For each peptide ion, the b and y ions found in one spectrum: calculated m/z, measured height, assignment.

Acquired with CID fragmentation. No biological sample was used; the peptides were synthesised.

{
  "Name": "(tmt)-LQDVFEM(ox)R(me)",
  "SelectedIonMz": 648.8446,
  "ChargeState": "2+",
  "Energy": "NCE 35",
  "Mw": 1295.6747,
  "peaks": [[189.135, 1, "y(1)"], [336.170, 21, "y(2)"], [343.254, 8, "b(1)"], [471.313, 6, "b(2)"], [586.340, 80, "b(3)"], [612.281, 4, "y(4)"], [685.408, 15, "b(4)"], [711.349, 48, "y(5)"], [826.376, 6, "y(6)"], [832.477, 14, "b(5)"], [954.435, 8, "y(7)"], [961.519, 100, "b(6)"], [1108.555, 9, "b(7)"]]
}

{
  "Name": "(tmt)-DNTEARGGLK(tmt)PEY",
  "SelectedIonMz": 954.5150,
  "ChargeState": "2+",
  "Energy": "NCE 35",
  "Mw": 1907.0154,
  "peaks": [[345.197, 5, "b(1)"], [408.177, 2, "y(3)"], [459.240, 2, "b(2)"], [560.288, 3, "b(3)"], [572.301, 2, "b(9)²⁺"], [610.353, 12, "y(9)²⁺"], [674.875, 3, "y(10)²⁺"], [689.330, 12, "b(4)"], [725.399, 3, "y(11)²⁺"], [750.930, 60, "b(10)²⁺"], [760.367, 4, "b(5)"], [765.434, 6, "y(4)"], [782.420, 100, "y(12)²⁺"], [799.457, 3, "b(11)²⁺"], [863.978, 58, "b(12)²⁺"], [878.518, 3, "y(5)"], [916.469, 9, "b(6)"], [935.540, 2, "y(6)"], [973.490, 1, "b(7)"], [992.561, 9, "y(7)"], [1143.596, 5, "b(9)"], [1148.662, 2, "y(8)"], [1219.700, 15, "y(9)"], [1348.742, 1, "y(10)"], [1449.790, 1, "y(11)"], [1500.854, 3, "b(10)"], [1563.833, 4, "y(12)"]]
}

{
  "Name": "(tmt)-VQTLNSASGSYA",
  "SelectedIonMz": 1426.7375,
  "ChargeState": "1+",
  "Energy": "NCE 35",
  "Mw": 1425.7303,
  "peaks": [[457.297, 22, "b(2)"], [558.345, 30, "b(3)"], [642.273, 1, "y(7)"], [671.429, 47, "b(4)"], [756.316, 1, "y(8)"], [785.472, 75, "b(5)"], [872.504, 69, "b(6)"], [943.541, 74, "b(7)"], [1030.573, 71, "b(8)"], [1087.594, 41, "b(9)"], [1098.506, 4, "y(11)"], [1174.627, 100, "b(10)"], [1337.690, 71, "b(11)"]]
}

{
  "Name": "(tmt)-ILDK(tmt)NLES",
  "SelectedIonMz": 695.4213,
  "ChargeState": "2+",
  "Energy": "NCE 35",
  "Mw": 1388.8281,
  "peaks": [[343.254, 16, "b(1)"], [456.338, 9, "b(2)"], [464.815, 10, "b(4)²⁺"], [521.837, 26, "b(5)²⁺"], [571.365, 80, "b(3)"], [578.379, 56, "b(6)²⁺"], [642.900, 100, "b(7)²⁺"], [819.477, 69, "y(5)"], [934.504, 16, "y(6)"], [1047.588, 29, "y(7)"]]
}

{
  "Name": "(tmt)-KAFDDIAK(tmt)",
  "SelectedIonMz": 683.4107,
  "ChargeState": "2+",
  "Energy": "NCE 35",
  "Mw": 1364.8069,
  "peaks": [[376.276, 43, "y(1)"], [395.729, 2, "y(5)²⁺"], [403.716, 1, "b(5)²⁺"], [429.302, 15, "b(2)"], [447.313, 28, "y(2)"], [460.258, 2, "b(6)²⁺"], [495.777, 3, "b(7)²⁺"], [504.782, 2, "y(7)²⁺"], [560.397, 98, "y(3)"], [576.371, 14, "b(3)"], [691.398, 72, "b(4)"], [790.451, 8, "y(5)"], [806.425, 100, "b(5)"], [919.509, 14, "b(6)"], [937.519, 16, "y(6)"], [990.546, 23, "b(7)"], [1008.556, 12, "y(7)"]]
}

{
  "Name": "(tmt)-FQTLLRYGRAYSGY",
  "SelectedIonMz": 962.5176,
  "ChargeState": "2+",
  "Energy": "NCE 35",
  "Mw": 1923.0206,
  "peaks": [[377.239, 56, "b(1)"], [505.297, 62, "b(2)"], [560.235, 6, "y(5)"], [604.853, 6, "b(8)²⁺"], [606.345, 69, "b(3)"], [682.904, 100, "b(9)²⁺"], [710.373, 6, "y(12)²⁺"], [716.336, 12, "y(6)"], [718.422, 6, "b(10)²⁺"], [719.429, 94, "b(4)"], [773.358, 50, "y(7)"], [774.402, 56, "y(13)²⁺"], [799.954, 75, "b(11)²⁺"], [832.513, 94, "b(5)"], [936.421, 100, "y(8)"], [988.614, 44, "b(6)"], [1092.522, 19, "y(9)"], [1151.677, 12, "b(7)"], [1205.606, 12, "y(10)"], [1208.699, 19, "b(8)"], [1318.690, 6, "y(11)"], [1419.738, 6, "y(12)"]]
}

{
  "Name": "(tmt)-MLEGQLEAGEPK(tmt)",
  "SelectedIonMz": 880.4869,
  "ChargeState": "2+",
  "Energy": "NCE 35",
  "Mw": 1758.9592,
  "peaks": [[361.211, 12, "b(1)"], [376.276, 7, "y(1)"], [473.328, 100, "y(2)"], [474.295, 29, "b(2)"], [602.371, 5, "y(3)"], [603.337, 31, "b(3)"], [659.393, 23, "y(4)"], [660.359, 12, "b(4)"], [730.430, 35, "y(5)"], [788.417, 31, "b(5)"], [859.472, 19, "y(6)"], [901.501, 20, "b(6)"], [972.556, 16, "y(7)"], [1030.544, 40, "b(7)"], [1100.615, 3, "y(8)"], [1101.581, 28, "b(8)"], [1157.636, 32, "y(9)"], [1158.603, 24, "b(9)"], [1286.679, 13, "y(10)"], [1287.645, 82, "b(10)"], [1384.698, 1, "b(11)"], [1399.763, 10, "y(11)"]]
}

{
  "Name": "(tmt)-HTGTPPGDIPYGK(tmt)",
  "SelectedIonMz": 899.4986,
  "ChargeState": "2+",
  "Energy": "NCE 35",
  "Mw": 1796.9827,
  "peaks": [[367.229, 15, "b(1)"], [376.276, 3, "y(1)"], [433.297, 9, "y(2)"], [468.277, 8, "b(2)"], [525.298, 12, "b(3)"], [586.829, 10, "y(9)²⁺"], [596.361, 4, "y(3)"], [626.346, 59, "b(4)"], [693.413, 71, "y(4)"], [723.399, 1, "b(5)"], [806.497, 92, "y(5)"], [820.451, 2, "b(6)"], [877.473, 23, "b(7)"], [921.524, 3, "y(6)"], [978.546, 10, "y(7)"], [992.500, 72, "b(8)"], [1075.599, 13, "y(8)"], [1105.584, 24, "b(9)"], [1172.651, 100, "y(9)"], [1273.699, 5, "y(10)"], [1330.720, 11, "y(11)"], [1365.700, 3, "b(11)"], [1422.721, 2, "b(12)"], [1431.768, 14, "y(12)"]]
}

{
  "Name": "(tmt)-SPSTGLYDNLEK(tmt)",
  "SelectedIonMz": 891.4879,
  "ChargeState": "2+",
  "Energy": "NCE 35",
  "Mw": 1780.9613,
  "peaks": [[317.202, 17, "b(1)"], [376.276, 25, "y(1)"], [414.255, 2, "b(2)"], [501.287, 5, "b(3)"], [505.318, 16, "y(2)"], [602.335, 7, "b(4)"], [618.402, 8, "y(3)"], [641.348, 2, "y(9)²⁺"], [659.356, 10, "b(5)"], [732.445, 100, "y(4)"], [733.390, 51, "y(11)²⁺"], [772.440, 14, "b(6)"], [847.472, 19, "y(5)"], [935.504, 9, "b(7)"], [1010.536, 22, "y(6)"], [1050.531, 80, "b(8)"], [1123.620, 6, "y(7)"], [1164.573, 7, "b(9)"], [1180.641, 18, "y(8)"], [1277.657, 8, "b(10)"], [1281.689, 6, "y(9)"], [1368.721, 4, "y(10)"], [1406.700, 22, "b(11)"], [1465.774, 54, "y(11)"]]
}

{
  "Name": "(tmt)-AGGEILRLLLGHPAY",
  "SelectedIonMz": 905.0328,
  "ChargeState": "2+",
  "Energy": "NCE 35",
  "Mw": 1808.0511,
  "peaks": [[301.207, 2, "b(1)"], [350.171, 10, "y(3)"], [415.250, 1, "b(3)"], [520.306, 1, "y(9)²⁺"], [544.251, 11, "y(5)"], [576.848, 4, "y(10)²⁺"], [633.390, 4, "y(11)²⁺"], [657.336, 10, "y(6)"], [661.922, 12, "b(11)²⁺"], [726.422, 1, "y(13)²⁺"], [730.451, 100, "b(12)²⁺"], [754.933, 1, "y(14)²⁺"], [770.420, 9, "y(7)"], [778.977, 14, "b(13)²⁺"], [814.496, 32, "b(14)²⁺"], [883.504, 8, "y(8)"], [926.562, 4, "b(7)"], [1039.605, 8, "y(9)"], [1152.689, 15, "y(10)"], [1265.773, 25, "y(11)"], [1322.836, 14, "b(11)"], [1451.837, 1, "y(13)"], [1459.895, 30, "b(12)"], [1508.858, 5, "y(14)"]]
}

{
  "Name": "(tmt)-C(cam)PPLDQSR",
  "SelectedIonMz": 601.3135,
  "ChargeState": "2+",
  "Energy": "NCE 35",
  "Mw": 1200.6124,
  "peaks": [[175.119, 2, "y(1)"], [390.210, 68, "y(3)"], [487.254, 3, "b(2)"], [505.237, 3, "y(4)"], [584.306, 5, "b(3)"], [618.321, 1, "y(5)"], [697.390, 9, "b(4)"], [715.373, 4, "y(6)"], [812.426, 100, "y(7)"], [940.476, 4, "b(6)"], [1027.508, 4, "b(7)"]]
}

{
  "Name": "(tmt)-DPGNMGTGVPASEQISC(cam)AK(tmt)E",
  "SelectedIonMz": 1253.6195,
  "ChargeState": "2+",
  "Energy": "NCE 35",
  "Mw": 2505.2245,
  "peaks": [[499.271, 1, "b(3)"], [505.318, 4, "y(2)"], [576.355, 4, "y(3)"], [613.314, 8, "b(4)"], [676.340, 1, "y(10)²⁺"], [736.386, 5, "y(4)"], [744.355, 7, "b(5)"], [801.376, 5, "b(6)"], [802.911, 1, "y(13)²⁺"], [823.418, 19, "y(5)"], [902.424, 6, "b(7)"], [936.502, 7, "y(6)"], [959.445, 25, "b(8)"], [1058.514, 57, "b(9)"], [1064.561, 10, "y(7)"], [1081.525, 11, "y(19)²⁺"], [1155.567, 1, "b(10)"], [1180.093, 10, "b(19)²⁺"], [1193.603, 5, "y(8)"], [1226.604, 4, "b(11)"], [1280.635, 12, "y(9)"], [1313.636, 2, "b(12)"], [1351.672, 3, "y(10)"], [1442.678, 5, "b(13)"], [1448.725, 100, "y(11)"], [1547.794, 4, "y(12)"], [1570.737, 5, "b(14)"], [1604.815, 11, "y(13)"], [1683.821, 6, "b(15)"], [1705.863, 4, "y(14)"], [1762.884, 10, "y(15)"], [1770.853, 2, "b(16)"], [1893.925, 3, "y(16)"], [1930.884, 1, "b(17)"]]
}

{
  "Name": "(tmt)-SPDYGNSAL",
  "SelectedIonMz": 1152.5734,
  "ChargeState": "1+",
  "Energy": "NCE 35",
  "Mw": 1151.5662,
  "peaks": [[414.255, 2, "b(2)"], [529.282, 100, "b(3)"], [624.299, 4, "y(6)"], [692.345, 26, "b(4)"], [749.367, 17, "b(5)"], [836.378, 67, "y(8)"], [863.410, 41, "b(6)"], [950.442, 49, "b(7)"], [1021.479, 65, "b(8)"]]
}